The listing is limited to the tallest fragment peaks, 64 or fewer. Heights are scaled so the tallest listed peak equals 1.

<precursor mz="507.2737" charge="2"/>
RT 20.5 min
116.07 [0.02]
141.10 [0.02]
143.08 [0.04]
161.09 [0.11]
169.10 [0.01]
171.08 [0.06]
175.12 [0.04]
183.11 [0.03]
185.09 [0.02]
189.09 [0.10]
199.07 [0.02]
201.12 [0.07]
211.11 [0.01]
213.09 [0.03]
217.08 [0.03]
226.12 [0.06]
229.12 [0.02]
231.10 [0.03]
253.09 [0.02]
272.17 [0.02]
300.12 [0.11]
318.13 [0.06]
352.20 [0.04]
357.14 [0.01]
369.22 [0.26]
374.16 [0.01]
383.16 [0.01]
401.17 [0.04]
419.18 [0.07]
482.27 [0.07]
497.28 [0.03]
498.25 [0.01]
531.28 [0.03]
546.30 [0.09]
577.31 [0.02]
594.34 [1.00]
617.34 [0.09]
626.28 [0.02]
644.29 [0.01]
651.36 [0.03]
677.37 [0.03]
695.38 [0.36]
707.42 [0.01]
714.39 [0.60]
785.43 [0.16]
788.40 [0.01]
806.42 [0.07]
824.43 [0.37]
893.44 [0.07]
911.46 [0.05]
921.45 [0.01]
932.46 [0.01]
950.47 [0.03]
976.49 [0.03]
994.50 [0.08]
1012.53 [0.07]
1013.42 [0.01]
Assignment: EVAPAGSQVR [98%]
PTMs: none; Calculated monoisotopic mass: 1012.5302 Da; Precursor error: +2.7 ppm; Backbone bonds with an ion: 5 of 9; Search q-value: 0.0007; Species: Homo sapiens
Annotation: {"175.12": "y1", "201.12": "a2", "211.11": "b2-H2O", "226.12": "internal-PAG", "229.12": "b2", "546.30": "y5", "617.34": "y6", "714.39": "y7", "785.43": "y8"}
Apparently also in the isolation window: TSETPQPPR (2+), giving b2 189.09, y2 272.17, b3 318.13, y3 369.22, b4 419.18, y4 497.28, y5 594.34, b6 644.29, y6 695.38, y7 824.43, y8 911.46

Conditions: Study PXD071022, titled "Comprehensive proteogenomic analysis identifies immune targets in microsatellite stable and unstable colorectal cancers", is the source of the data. The sample was sourced from Homo sapiens. HLA class I immunopeptidomics of primary colorectal tumours was combined with matched RNA-seq. The aim was to find tumour-associated and aberrantly expressed tumour-specific antigens, and to test whether microsatellite-stable tumours are antigen poor compared with microsatellite-unstable ones. Each tumour gave one immunoprecipitation, injected twice. Experimental condition: material: primary tumor tissue (colon); clinical group: colorectal adenocarcinoma; extract: HLA class I peptides (W6/32 immunoprecipitation). The analysis was done without digesting the sample with a protease. MS/MS acquired on Orbitrap Ascend.